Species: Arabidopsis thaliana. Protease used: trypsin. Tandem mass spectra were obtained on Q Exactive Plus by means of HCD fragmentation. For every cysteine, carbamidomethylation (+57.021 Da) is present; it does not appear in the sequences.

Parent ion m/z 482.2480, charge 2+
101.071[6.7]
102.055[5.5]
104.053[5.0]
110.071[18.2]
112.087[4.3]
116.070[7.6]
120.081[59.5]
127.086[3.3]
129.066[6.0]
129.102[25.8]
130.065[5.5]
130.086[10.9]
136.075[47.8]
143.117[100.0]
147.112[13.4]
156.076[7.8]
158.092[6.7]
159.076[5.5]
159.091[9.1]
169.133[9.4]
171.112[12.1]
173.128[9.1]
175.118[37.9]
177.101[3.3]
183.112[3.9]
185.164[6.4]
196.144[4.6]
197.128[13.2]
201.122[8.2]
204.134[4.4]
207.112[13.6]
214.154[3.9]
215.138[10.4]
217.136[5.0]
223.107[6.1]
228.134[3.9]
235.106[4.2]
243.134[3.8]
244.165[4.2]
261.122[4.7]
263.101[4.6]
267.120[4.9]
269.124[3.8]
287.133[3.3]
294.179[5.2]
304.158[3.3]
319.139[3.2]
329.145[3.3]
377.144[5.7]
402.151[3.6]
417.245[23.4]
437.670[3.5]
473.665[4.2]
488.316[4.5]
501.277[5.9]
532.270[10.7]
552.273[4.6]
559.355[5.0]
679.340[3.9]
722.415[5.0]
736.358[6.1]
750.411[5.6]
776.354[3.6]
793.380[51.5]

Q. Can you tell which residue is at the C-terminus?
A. Arginine (R)

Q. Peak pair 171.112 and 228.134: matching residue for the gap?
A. The spacing comes out at 57.022. That corresponds to glycine (G), residue mass 57.021.

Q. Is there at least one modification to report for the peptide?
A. None to report.

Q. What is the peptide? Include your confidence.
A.
- GIGGFDLER (confident)

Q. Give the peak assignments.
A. 102.055 [imm. E] | 112.087 [imm. R-17] | 120.081 [imm. F] | 143.117 [a2] | 158.092 [y1-17] | 171.112 [b2] | 175.118 [y1] | 215.138 [int(LE-28)] | 228.134 [b3] | 235.106 [int(FD-28)] | 243.134 [int(LE)] | 263.101 [int(FD)] | 287.133 [y2-17] | 304.158 [y2] | 377.144 [int(GGFD)] | 417.245 [y3] | 532.270 [y4] | 679.340 [y5] | 736.358 [y6] | 776.354 [y7-17] | 793.380 [y7]

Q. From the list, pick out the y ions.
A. y1, y2, y3, y4, y5, y6 and y7.

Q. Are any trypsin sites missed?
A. No.

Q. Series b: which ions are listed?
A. b2 and b3.

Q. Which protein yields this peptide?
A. At1g15730/F7H2_7 (At1g15730, Q9LMR1), residues 293 to 301 (shared; other genes: 5).